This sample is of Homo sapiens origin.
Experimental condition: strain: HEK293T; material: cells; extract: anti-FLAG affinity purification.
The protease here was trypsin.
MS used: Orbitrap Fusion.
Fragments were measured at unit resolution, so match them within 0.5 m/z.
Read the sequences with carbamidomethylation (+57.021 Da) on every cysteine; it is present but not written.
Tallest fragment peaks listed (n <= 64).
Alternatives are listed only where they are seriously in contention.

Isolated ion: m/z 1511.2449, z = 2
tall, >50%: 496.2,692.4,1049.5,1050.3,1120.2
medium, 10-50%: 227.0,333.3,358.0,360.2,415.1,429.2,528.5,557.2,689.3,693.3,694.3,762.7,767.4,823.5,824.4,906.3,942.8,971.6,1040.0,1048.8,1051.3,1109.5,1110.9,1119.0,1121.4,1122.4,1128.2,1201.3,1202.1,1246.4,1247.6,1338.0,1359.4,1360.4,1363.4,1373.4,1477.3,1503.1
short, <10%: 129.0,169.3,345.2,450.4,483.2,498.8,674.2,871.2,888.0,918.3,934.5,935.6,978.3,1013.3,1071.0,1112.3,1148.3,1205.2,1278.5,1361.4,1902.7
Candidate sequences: {"YLATGDFGGNLHIWNLEAPEMPVYSVK": "firm, 99%"}
Elemental formula: C140H205N33O40S; Error: +0.3 ppm; Intensity explained: 53%; Backbone bonds with an ion: 12 of 26; From protein: Dynein axonemal assembly factor 10 (DNAAF10, Q96MX6); Protein positions: 82-108; Species: Homo sapiens; Observed mass: 3020.475 Da; Order taken from the database: Y1-L2, T4-D6, F7-L11, W14-E17, P19-E20, P22-V23, S25-K27
Ions assigned: y1-H2O 129.0, y3 333.3, y4 496.2, y6 692.4, y6 isotope 693.3, y7 823.5, y7 isotope 824.4, y8-H2O 934.5, b10-H2O 978.3, y9 1049.5, y9 isotope 1050.3, b11 1109.5, y10 1120.2, y10 isotope 1121.4, y21++ 1201.3, b12 1246.4, b12 isotope 1247.6, y24++ 1338.0, b13 1359.4, b13 isotope 1360.4, y25++ 1373.4